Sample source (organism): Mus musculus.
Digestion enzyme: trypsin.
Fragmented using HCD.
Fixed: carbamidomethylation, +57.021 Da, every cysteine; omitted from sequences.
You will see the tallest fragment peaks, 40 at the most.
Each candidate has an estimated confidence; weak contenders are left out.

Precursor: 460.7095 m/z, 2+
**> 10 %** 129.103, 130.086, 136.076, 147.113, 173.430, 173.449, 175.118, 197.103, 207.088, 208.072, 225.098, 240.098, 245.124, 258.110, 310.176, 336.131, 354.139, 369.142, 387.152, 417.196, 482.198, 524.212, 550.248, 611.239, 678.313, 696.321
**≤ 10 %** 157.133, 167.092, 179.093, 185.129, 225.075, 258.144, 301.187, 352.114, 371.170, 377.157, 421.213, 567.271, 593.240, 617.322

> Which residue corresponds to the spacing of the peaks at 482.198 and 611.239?
A gap of 129.041 fits glutamate (E), residue mass 129.043.

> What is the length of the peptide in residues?
Residue count: 7.

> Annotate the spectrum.
147.11: y_1 +K | 310.18: y_2 +Y | 567.27: y_4 +QE | 696.32: y_5 +E | 417.20: y_6++ +H | 225.10: b_2 +SH | 354.14: b_3 +E | 482.20: b_4 +Q | 611.24: b_5 +E | 129.10: y_1-H2O | 130.09: y_1-NH3 | 421.21: y_3-H2O | 550.25: y_4-NH3 | 678.31: y_5-H2O | 207.09: b_2-H2O | 336.13: b_3-H2O | 593.24: b_5-H2O | 197.10: a_2 | 240.10: internal EQ-H2O | 258.11: internal EQ | 369.14: internal EQE-H2O | 387.15: internal EQE | 524.21: internal HEQE | 136.08: immonium Y

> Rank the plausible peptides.
1. SHEQEYK: 99%

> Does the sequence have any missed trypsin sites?
There are none.

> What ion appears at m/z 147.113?
m/z 147.113 is due to y_1, that is, the last residue (K), charge 1+.